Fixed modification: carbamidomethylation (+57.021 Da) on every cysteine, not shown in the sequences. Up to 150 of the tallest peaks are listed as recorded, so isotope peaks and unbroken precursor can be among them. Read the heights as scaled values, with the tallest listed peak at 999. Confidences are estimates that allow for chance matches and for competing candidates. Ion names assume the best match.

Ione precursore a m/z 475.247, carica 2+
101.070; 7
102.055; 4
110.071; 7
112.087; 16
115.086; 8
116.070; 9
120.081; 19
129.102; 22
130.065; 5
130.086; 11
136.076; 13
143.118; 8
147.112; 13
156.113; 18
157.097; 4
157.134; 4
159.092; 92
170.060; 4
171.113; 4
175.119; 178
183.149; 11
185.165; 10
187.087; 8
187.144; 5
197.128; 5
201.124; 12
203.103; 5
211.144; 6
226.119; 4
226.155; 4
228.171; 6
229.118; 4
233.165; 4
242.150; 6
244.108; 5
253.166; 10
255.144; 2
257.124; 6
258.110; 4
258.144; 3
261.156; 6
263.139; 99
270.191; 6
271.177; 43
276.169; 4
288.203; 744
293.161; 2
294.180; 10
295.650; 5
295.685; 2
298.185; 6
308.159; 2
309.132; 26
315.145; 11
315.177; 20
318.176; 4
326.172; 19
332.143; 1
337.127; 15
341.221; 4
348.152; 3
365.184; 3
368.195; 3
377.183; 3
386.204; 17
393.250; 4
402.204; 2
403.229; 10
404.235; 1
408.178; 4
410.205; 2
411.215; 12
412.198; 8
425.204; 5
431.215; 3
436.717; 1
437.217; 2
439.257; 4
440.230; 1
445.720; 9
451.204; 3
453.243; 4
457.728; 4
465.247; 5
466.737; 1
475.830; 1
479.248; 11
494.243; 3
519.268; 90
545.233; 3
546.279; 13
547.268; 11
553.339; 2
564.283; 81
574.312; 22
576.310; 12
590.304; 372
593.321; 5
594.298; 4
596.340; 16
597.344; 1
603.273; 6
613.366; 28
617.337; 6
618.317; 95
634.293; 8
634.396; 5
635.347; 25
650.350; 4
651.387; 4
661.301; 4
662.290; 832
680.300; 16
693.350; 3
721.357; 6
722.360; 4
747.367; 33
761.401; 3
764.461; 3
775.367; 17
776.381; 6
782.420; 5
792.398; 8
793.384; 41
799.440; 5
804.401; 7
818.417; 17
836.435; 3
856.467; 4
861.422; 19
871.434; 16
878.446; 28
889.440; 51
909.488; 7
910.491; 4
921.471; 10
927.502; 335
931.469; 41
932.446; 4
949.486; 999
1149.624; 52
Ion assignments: a2 at 101.070 | Imm-R-NH3 at 112.087 | Imm-W at 159.092 | y1 at 175.119 | internal-PI-CO at 183.149 | internal-PI at 211.144 | internal-GW at 244.108 | y2-H2O at 270.191 | y2-NH3 at 271.177 | y2 at 288.203 | b3 at 315.145 | y5++ at 318.176 | internal-PID(+21.98) at 348.152 | y3-NH3 at 408.178 | y6++ at 411.215 | b4 at 412.198 | y7-NH3++ at 431.215 | precursor-NH3++ at 466.737 | y5-H2O at 617.337 | y5-NH3 at 618.317 | a6 at 634.293 | y5 at 635.347 | b6 at 662.290 | b7 at 775.367 | y6-NH3 at 804.401 | y7-NH3 at 861.422 | y7 at 878.446 | precursor at 949.486
Peptide call: AGWPIDIR with a sodium ion in place of a proton (+21.982 Da) (unlocalised) [fairly confident, 90%]
Precursor neutral mass: 948.479 Da

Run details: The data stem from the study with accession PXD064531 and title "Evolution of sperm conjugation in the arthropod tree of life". Recorded for this sample: organism: Cuerna striata; material: spermatostyles (pooled from several males); extract: SDS-PAGE gel slice, in-gel tryptic digest; fraction: gel slice 2. The proteins underwent trypsin digestion. For these measurements the instrument was Orbitrap Fusion Lumos.